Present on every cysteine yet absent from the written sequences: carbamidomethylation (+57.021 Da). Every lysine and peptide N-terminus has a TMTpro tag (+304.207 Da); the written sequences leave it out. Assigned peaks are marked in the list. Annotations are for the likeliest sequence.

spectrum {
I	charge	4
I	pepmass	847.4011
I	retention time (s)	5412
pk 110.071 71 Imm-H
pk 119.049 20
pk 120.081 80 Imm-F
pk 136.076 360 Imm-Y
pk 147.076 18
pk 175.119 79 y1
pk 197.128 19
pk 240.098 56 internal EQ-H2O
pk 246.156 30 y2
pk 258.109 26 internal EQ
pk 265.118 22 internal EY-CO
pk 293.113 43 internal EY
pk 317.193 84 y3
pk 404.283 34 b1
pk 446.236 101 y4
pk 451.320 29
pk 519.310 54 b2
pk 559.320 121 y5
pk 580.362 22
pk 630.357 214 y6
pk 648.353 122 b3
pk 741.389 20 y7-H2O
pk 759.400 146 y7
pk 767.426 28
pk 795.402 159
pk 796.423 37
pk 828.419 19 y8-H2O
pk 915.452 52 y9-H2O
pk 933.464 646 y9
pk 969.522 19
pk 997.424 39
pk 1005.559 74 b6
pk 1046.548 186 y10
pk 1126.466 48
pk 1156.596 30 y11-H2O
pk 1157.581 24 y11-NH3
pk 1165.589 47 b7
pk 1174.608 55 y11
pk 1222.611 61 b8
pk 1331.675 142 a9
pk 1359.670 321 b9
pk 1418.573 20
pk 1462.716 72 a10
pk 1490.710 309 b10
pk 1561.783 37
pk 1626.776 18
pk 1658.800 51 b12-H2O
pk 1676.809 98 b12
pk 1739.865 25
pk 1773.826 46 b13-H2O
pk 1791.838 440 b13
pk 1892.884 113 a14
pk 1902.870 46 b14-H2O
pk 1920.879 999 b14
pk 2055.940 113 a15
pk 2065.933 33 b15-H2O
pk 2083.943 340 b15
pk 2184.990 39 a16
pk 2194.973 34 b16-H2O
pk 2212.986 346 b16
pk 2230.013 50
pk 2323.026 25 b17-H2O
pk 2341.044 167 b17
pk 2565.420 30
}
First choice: VDEFPLCGHMVSDEYEQLSSEALEAAR - 0.99
Formula: C139[13C]7H225N35[15N]2O51S2
Monoisotopic mass: 3385.5767 Da
Share of listed intensity explained: 91%
Bonds covered: 22 of 26
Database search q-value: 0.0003
Stretches of unproven order: F4-L6, V11-S12

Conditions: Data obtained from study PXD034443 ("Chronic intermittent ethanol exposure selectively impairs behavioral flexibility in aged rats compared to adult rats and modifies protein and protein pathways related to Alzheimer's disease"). Sample origin: Rattus norvegicus. Young adult (8 weeks) and aged (70 weeks) rats received ethanol or water by gavage every other day ten times, then were tested for spatial memory and behavioral flexibility. Hippocampal proteomes and phosphoproteomes were compared between ethanol- and water-treated rats within each age group using TMTpro multiplexing, with one plex per age group fractionated into many runs. Conditions of this sample: material: hippocampus; time: aged (70 weeks old at start); tmt mix: ethanol gavage and water gavage rats; fraction: 13. The digesting enzyme was trypsin. The instrument used was Q Exactive HF.